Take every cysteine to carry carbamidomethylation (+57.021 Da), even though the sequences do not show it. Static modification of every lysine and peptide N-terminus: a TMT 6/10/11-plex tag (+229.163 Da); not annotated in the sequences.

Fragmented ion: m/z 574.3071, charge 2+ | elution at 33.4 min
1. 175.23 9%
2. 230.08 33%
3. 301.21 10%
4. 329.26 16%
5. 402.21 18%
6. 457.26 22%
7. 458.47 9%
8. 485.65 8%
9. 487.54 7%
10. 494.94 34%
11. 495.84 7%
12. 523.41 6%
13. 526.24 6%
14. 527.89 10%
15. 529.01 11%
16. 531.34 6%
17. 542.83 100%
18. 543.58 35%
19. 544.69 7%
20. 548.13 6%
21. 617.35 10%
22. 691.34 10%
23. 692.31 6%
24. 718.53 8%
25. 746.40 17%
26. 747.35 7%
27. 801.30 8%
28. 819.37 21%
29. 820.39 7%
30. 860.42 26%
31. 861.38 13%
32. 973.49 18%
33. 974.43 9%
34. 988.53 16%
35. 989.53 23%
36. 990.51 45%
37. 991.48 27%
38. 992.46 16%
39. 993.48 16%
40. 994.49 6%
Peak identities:
mz,ion
175.23,y1 +R
402.21,y3 +NL
531.34,y4 +E
691.34,y5 +C
819.37,y6 +Q
329.26,b1 +V
457.26,b2 +Q
617.35,b3 +C
746.40,b4 +E
860.42,b5 +N
973.49,b6 +L
801.30,y6-H2O
301.21,a1
718.53,a4
692.31,y5 iso1
747.35,b4 iso1
820.39,y6 iso1
861.38,b5 iso1
974.43,b6 iso1
ID: VQCENLR
How sure: confident
Mods: only the fixed ones; Elemental formula: C44[13C]4H83N14[15N]O15S; Bond coverage: 6 of 6; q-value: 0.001; From protein: 60 kDa chaperonin (PCAL00307_LOCUS2652, A0A7S4E343); Location: 3-9; Taxon: Pelagomonas calceolata; Stretches of unproven order: none

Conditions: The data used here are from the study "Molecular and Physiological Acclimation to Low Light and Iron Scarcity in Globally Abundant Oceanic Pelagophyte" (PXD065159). Source organism: Pelagomonas calceolata. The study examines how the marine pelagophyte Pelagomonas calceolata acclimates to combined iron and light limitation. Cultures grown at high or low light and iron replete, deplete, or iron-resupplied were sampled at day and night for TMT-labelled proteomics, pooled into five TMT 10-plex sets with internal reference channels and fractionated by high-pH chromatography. Sample details: strain: CCMP1756; material: cells; medium: Aquil synthetic seawater; mixed conditions: iron replete, deplete and resupply at high and low light, day and night, plus pooled reference; fraction: 3. The peptides result from digestion with trypsin. MS instrument: LTQ Orbitrap Velos | fragmentation: CID. Low-resolution MS/MS; allow 0.5 m/z on fragment masses.